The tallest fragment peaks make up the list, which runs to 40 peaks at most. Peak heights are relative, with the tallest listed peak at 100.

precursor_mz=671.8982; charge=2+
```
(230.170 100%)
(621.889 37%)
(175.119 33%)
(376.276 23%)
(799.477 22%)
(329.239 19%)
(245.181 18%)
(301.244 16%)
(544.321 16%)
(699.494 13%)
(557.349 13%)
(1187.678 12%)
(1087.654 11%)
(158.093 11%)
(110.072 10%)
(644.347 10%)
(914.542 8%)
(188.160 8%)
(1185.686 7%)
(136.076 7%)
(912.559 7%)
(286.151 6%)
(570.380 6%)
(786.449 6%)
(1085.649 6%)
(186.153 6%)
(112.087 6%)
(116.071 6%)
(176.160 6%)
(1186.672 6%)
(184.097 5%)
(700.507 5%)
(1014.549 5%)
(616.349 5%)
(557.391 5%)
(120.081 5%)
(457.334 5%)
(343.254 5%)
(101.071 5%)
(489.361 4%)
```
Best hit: [+229.1629]-VK[+100.0160]LEIQQR (0.90)
Formula: C56[13C]4H104N15[15N]O18 | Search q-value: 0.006 | Source protein: Titin (Ttn, A2ASS6) | Protein positions: 1931-1938 | Order not shown by the fragments: L3-E4
Annotation:
```
(230.170 100%) [whole tag]
(621.889 37%) [none]
(175.119 33%) [y1]
(376.276 23%) [none]
(799.477 22%) [b4]
(329.239 19%) [b1]
(245.181 18%) [none]
(301.244 16%) [a1]
(544.321 16%) [y4]
(699.494 13%) [none]
(557.349 13%) [b2]
(1187.678 12%) [none]
(1087.654 11%) [none]
(158.093 11%) [y1-NH3]
(110.072 10%) [none]
(644.347 10%) [none]
(914.542 8%) [none]
(188.160 8%) [none]
(1185.686 7%) [none]
(136.076 7%) [none]
(912.559 7%) [b5]
(286.151 6%) [y2-NH3]
(570.380 6%) [none]
(786.449 6%) [y6]
(1085.649 6%) [none]
(186.153 6%) [none]
(112.087 6%) [immonium R-NH3]
(116.071 6%) [none]
(176.160 6%) [none]
(1186.672 6%) [none]
(184.097 5%) [none]
(700.507 5%) [none]
(1014.549 5%) [none]
(616.349 5%) [none]
(557.391 5%) [none]
(120.081 5%) [none]
(457.334 5%) [none]
(343.254 5%) [none]
(101.071 5%) [immonium Q]
(489.361 4%) [none]
```

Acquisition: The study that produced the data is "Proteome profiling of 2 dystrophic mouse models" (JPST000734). This sample is of Mus musculus origin. Conditions of this sample: strain: C57BL/6 background; material: tibialis anterior muscle; health: mixed: healthy and Duchenne muscular dystrophy models; time: 16 weeks of age; multiplexed genotypes: wild type, mdx, mdx52 (3 mice each); fraction: IEF fraction 50. Digestion protease: trypsin. Fragmentation was carried out by HCD, with Q Exactive as the instrument.